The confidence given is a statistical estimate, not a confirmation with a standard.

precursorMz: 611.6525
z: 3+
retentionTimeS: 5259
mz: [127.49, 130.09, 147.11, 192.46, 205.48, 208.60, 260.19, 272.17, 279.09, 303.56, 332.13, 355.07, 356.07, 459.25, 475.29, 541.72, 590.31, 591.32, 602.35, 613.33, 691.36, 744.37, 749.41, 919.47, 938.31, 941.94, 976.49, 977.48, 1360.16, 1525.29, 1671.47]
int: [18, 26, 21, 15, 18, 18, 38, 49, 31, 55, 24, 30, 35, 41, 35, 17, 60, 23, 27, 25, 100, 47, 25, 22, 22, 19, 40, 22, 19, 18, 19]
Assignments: 147.11 -> y1+ +K; 260.19 -> y2+ +L; 475.29 -> y4+ +SQ; 590.31 -> y5+ +D; 691.36 -> y6+ +T; 919.47 -> y8+ +DL; 976.49 -> y9+ +G; 613.33 -> b5+; 744.37 -> b6+ +M; 130.09 -> y1-NH3+; 272.17 -> a2+; 332.13 -> internal AEM
Leading candidate: WLLAEMLGDLTDSQLK (firm, 99%)
PTMs: none
Chemical formula: C82H133N19O26S
Bond coverage: 9 of 15
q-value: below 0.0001
Source protein: Eukaryotic translation initiation factor 3 subunit K (EIF3K, Q3T0V3)
Location: 156-171
Protein's organism: Bos taurus
Measured neutral mass: 1831.936 Da

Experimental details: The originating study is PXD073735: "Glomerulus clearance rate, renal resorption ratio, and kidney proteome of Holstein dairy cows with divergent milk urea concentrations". Sample: Bos taurus. Experimental condition: strain: German Holstein; material: kidney cortex and medulla; medium: total mixed ration, 15% crude protein. Digestion enzyme: trypsin. Mass spectrometer used: Q Exactive HF.